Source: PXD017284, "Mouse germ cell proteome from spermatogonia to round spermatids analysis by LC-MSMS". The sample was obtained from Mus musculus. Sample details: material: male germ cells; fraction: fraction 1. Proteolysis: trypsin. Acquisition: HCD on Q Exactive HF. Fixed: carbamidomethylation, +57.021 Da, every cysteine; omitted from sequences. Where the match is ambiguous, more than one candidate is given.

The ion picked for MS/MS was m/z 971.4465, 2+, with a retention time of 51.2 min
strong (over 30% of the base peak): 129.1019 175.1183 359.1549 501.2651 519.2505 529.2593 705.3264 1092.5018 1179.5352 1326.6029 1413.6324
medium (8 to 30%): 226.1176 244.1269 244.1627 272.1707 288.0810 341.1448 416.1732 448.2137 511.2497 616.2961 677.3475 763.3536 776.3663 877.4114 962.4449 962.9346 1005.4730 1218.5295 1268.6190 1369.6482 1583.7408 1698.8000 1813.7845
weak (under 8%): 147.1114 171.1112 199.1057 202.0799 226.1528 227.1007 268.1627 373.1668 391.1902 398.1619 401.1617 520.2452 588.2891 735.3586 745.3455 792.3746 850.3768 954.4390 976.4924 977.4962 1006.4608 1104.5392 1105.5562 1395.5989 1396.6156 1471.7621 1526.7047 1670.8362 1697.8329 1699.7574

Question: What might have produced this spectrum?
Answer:
- KDDGISFSSQTAWAGSER (prob. 0.99)

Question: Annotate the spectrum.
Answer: internal GI (171.1112) | y1 (175.1183) | b2-H2O (226.1176) | b2-NH3 (227.1007) | b2 (244.1269) | internal DDG (288.0810) | b3-H2O (341.1448) | b3 (359.1549) | y3 (391.1902) | b4-H2O (398.1619) | b4 (416.1732) | y4 (448.2137) | a5 (501.2651) | b5-H2O (511.2497) | y5 (519.2505) | b5 (529.2593) | b6 (616.2961) | y6 (705.3264) | b7-H2O (745.3455) | b7 (763.3536) | y7 (776.3663) | y15^2 (792.3746) | y8 (877.4114) | prec-H2O^2 (962.4449) | prec-NH3^2 (962.9346) | y9 (1005.4730) | y10 (1092.5018) | y11 (1179.5352) | y12 (1326.6029) | y13-NH3 (1396.6156) | y13 (1413.6324) | y14 (1526.7047) | y15 (1583.7408) | y17 (1813.7845)

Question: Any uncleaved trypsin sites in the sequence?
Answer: Cleavage did not occur after K1; the total is 1.

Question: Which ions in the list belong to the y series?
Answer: y1, y3, y4, y5, y6, y7, y8, y9, y10, y11, y12, y13, y14, y15 and y17.